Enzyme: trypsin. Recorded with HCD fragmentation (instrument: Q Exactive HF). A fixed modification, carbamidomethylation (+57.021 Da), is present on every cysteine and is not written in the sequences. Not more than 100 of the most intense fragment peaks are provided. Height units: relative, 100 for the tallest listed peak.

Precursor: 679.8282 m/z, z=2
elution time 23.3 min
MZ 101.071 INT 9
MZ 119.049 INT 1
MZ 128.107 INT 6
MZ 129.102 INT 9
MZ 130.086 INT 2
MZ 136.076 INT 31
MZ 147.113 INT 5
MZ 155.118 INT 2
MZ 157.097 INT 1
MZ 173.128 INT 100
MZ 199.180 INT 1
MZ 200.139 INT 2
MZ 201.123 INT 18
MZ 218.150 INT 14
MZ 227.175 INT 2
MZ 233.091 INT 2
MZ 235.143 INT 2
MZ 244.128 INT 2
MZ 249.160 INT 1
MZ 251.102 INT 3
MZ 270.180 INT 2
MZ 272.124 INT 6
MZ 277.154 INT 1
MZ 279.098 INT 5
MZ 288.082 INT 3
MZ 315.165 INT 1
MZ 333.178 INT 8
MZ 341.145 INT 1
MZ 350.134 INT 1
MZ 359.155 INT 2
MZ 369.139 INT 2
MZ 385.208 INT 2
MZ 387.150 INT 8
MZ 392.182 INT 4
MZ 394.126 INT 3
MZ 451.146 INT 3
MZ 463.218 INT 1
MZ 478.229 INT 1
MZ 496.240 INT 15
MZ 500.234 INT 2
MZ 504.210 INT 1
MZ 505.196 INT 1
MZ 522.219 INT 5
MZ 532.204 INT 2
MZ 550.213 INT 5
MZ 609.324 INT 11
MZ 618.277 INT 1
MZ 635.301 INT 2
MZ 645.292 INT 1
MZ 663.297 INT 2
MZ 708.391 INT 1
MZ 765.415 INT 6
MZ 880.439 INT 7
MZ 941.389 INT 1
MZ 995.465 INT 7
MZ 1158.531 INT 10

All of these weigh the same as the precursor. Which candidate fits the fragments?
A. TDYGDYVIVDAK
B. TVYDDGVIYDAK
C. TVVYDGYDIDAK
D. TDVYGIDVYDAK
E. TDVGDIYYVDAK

Answer: B
Matched b and y ions: 3 for A, 11 for B, 6 for C, 5 for D and 3 for E.

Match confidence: 0.99
Fragment annotation: 129.10 is y1-H2O, 130.09 is y1-NH3, 136.08 is imm(Y), 147.11 is y1, 157.10 is int GV, 173.13 is a2, 200.14 is y2-H2O, 201.12 is b2, 218.15 is y2, 249.16 is int IY-CO, 251.10 is int YD-CO, 270.18 is int GVI, 272.12 is int DGV, 277.15 is int IY, 279.10 is int YD, 288.08 is int DDG, 315.17 is y3-H2O, 333.18 is y3, 350.13 is int YDA, 385.21 is int DGVI, 387.15 is int DDGV, 392.18 is int IYD, 394.13 is int YDD, 451.15 is int YDDG, 463.22 is int IYDA, 478.23 is y4-H2O, 496.24 is y4, 609.32 is y5, 708.39 is y6, 765.42 is y7, 880.44 is y8, 995.47 is y9, 1158.53 is y10